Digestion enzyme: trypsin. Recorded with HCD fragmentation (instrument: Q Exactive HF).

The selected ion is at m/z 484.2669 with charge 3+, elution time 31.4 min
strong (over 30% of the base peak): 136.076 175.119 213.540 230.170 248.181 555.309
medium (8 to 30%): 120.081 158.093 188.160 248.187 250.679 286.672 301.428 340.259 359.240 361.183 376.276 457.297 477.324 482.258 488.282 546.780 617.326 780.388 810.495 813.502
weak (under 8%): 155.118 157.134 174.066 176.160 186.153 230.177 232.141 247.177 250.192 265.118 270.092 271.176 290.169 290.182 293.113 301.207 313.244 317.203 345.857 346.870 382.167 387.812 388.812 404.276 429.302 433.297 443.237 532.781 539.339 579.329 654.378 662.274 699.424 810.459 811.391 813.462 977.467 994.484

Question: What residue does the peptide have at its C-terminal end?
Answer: R = arginine.

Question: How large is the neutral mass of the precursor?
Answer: Evaluating 3 × (m/z − 1.00728) gives 1449.779 Da.

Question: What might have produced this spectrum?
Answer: (tmt)-ARDVYEEAIR
Probability correct: 99%

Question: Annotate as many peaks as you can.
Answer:
- 175.119: y1
- 359.240: y3
- 488.282: y4
- 617.326: y5
- 780.388: y6
- 994.484: y8
- 301.207: b1
- 286.672: b3²⁺
- 482.258: b6²⁺
- 546.780: b7²⁺
- 158.093: y1-NH3
- 271.176: y2-NH3
- 555.309: b3-NH3
- 654.378: b4-NH3
- 136.076: immonium Y
- 230.170: cleaved tag

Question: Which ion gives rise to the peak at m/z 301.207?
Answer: m/z 301.207 is labelled b1, which refers to the first residue (A), charge 1+.

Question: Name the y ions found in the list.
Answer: y1, y3, y4, y5, y6 and y8.